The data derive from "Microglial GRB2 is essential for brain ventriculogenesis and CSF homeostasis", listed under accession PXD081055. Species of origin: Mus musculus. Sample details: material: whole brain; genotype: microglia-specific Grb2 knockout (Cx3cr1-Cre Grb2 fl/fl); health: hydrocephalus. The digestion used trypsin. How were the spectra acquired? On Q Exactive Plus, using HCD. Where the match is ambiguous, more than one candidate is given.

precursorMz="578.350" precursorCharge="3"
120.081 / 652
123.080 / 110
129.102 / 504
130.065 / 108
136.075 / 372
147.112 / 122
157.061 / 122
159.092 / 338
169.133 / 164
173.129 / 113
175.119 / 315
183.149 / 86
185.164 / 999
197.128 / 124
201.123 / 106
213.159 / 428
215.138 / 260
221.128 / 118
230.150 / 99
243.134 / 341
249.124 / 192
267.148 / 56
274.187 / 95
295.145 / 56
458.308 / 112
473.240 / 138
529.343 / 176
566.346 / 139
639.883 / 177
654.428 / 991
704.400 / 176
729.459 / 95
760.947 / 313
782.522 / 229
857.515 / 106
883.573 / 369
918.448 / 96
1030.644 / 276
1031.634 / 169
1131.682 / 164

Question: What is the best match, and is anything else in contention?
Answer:
1) LVLEFTFTKPVLAVR 0.99

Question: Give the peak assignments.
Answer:
imm F: 120.081
int(PV-CO): 169.133
y1: 175.119
a2: 185.164
int(PV): 197.128
b2: 213.159
int(LE-CO): 215.138
int(FT-CO): 221.128
int(TK): 230.150
int(LE): 243.134
int(FT): 249.124
y2: 274.187
y4: 458.308
y10++: 566.346
y11++: 639.883
y6: 654.428
y12++: 704.400
y13++: 760.947
y7: 782.522
y8: 883.573
y9: 1030.644
y10: 1131.682

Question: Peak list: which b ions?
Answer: b2.

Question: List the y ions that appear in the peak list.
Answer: y1, y2, y4, y6, y7, y8, y9, y10, y11, y12 and y13.

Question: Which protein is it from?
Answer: WD repeat domain phosphoinositide-interacting protein 4 (Wdr45, Q91VM3), residues 95 to 109.

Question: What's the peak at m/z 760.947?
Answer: The ion y13++ accounts for m/z 760.947: the last 13 residues (LEFTFTKPVLAVR), charge 2+.